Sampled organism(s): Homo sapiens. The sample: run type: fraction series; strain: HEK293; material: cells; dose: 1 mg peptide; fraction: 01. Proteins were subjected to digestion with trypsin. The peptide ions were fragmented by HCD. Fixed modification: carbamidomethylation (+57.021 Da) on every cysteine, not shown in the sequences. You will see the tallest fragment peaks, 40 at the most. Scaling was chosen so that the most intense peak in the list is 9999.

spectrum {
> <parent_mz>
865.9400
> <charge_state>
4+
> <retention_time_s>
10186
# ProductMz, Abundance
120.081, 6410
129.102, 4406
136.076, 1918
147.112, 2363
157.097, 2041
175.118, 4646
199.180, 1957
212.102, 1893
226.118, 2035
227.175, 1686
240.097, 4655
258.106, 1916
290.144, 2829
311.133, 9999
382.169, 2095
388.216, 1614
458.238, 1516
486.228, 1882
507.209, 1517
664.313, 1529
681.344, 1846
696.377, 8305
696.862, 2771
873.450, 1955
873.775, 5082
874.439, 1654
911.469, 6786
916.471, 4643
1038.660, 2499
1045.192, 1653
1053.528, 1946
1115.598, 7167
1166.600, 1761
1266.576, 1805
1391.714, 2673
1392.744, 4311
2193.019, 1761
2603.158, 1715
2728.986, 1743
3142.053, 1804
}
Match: EQAASELIGQLYDHITEAVPQLHGEVLLDDR at M+1
P(correct): 90%
Chemical formula: C151H239N41O52
Protein match: Probable proline--tRNA ligase, mitochondrial (PARS2, Q7L3T8)
Location: 383-413
Protein's organism: Homo sapiens
Measured neutral mass: 3459.731 Da (M+1 peak)
Order not fixed by the main ion series: E1-Q2, A3-I8, G9-D13, H14-V19, P20-Q21, G24-D29
Assignments: 175.118 (y1) | 290.144 (y2) | 916.471 (y8) | 1053.528 (y9) | 1166.600 (y10) | 1391.714 (y12) | 696.377 (y12++) | 681.344 (y18+++) | 873.450 (y23+++) | 258.106 (b2) | 240.097 (b2-H2O) | 311.133 (b3-H2O) | 382.169 (b4-H2O) | 199.180 (int LI-CO) | 226.118 (int PQ) | 227.175 (int LI) | 136.076 (imm Y)